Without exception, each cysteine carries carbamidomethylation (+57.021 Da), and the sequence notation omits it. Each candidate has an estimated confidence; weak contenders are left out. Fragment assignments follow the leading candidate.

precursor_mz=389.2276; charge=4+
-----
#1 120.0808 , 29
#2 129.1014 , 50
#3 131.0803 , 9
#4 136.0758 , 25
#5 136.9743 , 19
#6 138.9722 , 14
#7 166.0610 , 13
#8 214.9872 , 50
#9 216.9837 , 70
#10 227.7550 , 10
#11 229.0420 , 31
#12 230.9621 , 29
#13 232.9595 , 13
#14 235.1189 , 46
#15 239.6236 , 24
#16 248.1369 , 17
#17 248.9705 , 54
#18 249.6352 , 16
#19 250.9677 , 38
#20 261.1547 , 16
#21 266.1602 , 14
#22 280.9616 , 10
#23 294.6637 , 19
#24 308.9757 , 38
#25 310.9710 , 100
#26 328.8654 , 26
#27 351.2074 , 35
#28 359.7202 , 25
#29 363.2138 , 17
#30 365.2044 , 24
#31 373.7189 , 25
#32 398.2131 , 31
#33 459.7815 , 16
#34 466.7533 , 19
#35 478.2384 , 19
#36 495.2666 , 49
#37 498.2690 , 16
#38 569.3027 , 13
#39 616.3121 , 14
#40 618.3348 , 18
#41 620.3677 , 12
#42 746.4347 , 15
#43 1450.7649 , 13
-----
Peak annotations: 131.0803 is y2++; 136.0758 is imm. Y; 239.6236 is y4-NH3++; 248.1369 is y4++; 261.1547 is y2; 363.2138 is int PHK; 365.2044 is b6-NH3++; 373.7189 is b6++; 398.2131 is y3; 478.2384 is y4-NH3; 495.2666 is y4; 616.3121 is b5-NH3; 746.4347 is b6
ID: KARNYLLSLPHKN
P(correct): 90%
Mods: none
Molecular formula: C70H116N22O18
Error: -1.6 ppm
Cleavages seen: 4 of 12
Protein match: Mitogen-activated protein kinase 1 (MAPK1, P28482)
Order not shown by the fragments: K1-L6, L7-L9, K12-N13

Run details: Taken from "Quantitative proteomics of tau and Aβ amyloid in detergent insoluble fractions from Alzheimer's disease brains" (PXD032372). The sample was prepared from Homo sapiens. Experimental condition: material: frontal cortex; clinical group: Alzheimer's disease. The digesting enzyme was Lys-N. Precursors were fragmented using HCD; instrument: Orbitrap Eclipse.